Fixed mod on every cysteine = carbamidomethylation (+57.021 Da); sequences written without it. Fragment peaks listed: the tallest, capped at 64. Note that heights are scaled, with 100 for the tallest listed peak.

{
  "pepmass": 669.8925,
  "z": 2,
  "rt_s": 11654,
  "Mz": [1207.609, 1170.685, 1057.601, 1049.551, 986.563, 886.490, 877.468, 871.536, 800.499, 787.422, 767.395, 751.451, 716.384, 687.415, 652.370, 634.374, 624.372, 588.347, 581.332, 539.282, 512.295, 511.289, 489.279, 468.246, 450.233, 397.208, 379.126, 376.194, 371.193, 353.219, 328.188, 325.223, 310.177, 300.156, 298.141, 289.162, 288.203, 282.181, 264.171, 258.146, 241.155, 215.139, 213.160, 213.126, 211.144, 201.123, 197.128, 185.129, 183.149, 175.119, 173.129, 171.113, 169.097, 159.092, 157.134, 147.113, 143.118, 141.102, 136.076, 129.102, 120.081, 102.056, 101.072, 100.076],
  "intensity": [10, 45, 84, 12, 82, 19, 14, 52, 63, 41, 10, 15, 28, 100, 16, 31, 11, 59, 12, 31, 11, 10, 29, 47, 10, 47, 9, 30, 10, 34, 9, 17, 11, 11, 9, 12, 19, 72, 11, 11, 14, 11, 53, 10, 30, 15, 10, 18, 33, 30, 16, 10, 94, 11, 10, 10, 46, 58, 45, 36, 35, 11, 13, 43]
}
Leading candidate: APLADAIVVLSGGR (99%)
Formula: C59H103N17O18; Monoisotopic mass: 1337.7667 Da; Mass error: +2.8 ppm; Stretches of unproven order: none
Interpreted peaks: y1 +R at 175.12 | y3 +GG at 289.16 | y4 +S at 376.19 | y5 +L at 489.28 | y6 +V at 588.35 | y7 +V at 687.42 | y8 +I at 800.50 | y9 +A at 871.54 | y10 +D at 986.56 | y11 +A at 1057.60 | y12 +L at 1170.69 | y13++ +P at 634.37 | b2 +AP at 169.10 | b3 +L at 282.18 | b4 +A at 353.22 | b5 +D at 468.25 | b6 +A at 539.28 | b7 +I at 652.37 | b3-H2O at 264.17 | b5-H2O at 450.23 | a2 at 141.10 | a4 at 325.22 | a6 at 511.29 | a7 at 624.37 | internal LA-CO at 157.13 | internal LS-CO at 173.13 | internal PL-CO at 183.15 | internal LA at 185.13 | internal LS at 201.12 | internal PL at 211.14 | internal IV at 213.16 | internal LSG at 258.15 | internal LAD at 300.16 | internal LADA at 371.19 | internal PLAD at 397.21 | internal PLADAI at 581.33

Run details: Conditions of this sample: organism: Synechococcus; treatment: cyanophage infection. The protease here was trypsin. Data were collected with HCD fragmentation on Q Exactive.